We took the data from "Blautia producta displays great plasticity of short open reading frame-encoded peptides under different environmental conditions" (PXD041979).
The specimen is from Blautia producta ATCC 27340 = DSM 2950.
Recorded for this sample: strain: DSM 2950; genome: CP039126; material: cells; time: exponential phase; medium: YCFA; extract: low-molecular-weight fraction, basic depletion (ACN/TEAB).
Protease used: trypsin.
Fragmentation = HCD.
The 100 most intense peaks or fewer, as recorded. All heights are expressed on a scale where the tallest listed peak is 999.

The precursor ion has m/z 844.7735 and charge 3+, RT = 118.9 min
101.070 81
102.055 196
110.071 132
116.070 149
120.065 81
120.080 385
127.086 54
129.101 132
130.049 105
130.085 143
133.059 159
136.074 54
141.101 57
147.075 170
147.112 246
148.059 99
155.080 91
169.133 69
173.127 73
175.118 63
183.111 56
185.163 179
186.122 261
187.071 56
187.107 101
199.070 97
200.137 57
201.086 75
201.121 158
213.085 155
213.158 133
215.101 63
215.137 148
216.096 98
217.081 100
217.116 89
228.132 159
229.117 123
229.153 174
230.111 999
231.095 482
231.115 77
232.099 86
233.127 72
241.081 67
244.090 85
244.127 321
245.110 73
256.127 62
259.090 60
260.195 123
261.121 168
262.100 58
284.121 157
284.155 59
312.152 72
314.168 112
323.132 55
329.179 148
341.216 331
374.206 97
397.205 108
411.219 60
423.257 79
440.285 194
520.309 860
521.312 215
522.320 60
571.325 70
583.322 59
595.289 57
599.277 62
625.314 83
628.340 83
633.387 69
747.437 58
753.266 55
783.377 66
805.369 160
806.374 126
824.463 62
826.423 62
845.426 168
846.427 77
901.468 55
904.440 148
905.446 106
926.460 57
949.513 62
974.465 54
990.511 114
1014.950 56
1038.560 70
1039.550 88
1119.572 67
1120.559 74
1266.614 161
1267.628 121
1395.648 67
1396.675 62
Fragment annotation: 147.11 -> y1 +K; 260.20 -> y2 +I; 423.26 -> y3 +Y; 520.31 -> y4 +P; 633.39 -> y5 +L; 747.44 -> y6 +N; 990.51 -> y8 +DQ; 1119.57 -> y9 +E; 1266.61 -> y10 +F; 1395.65 -> y11 +E; 805.37 -> y13^2+ +DV; 904.44 -> y15^2+ +VV; 213.16 -> b2 +IV; 341.22 -> b3 +Q; 440.29 -> b4 +V; 571.33 -> b5 +M; 628.34 -> b6 +G; 824.46 -> b8 +PV; 1038.56 -> b10 +VD; 129.10 -> y1-H2O; 130.09 -> y1-NH3; 625.31 -> y10-NH3^2+; 185.16 -> a2; 314.17 -> internal VVD; 374.21 -> internal LPY; 411.22 -> internal PVVD; 101.07 -> Imm-Q; 102.06 -> Imm-E; 120.08 -> Imm-F; 136.07 -> Imm-Y; 521.31 -> y4 M+1; 522.32 -> y4 M+2; 1267.63 -> y10 M+1
Plausible peptides:
1. IVQVMGPVVDVEFEDQNLPYIK | firm, 99%
Modifications: none; Chemical formula: C116H182N26O35S; Precursor error: +0.2 ppm; Matched intensity: 39%; Protein: ATP synthase subunit beta (atpD, A0ABX6J4I0); Residues: 6-27; Organism: Blautia producta; Precursor neutral mass: 2531.299 Da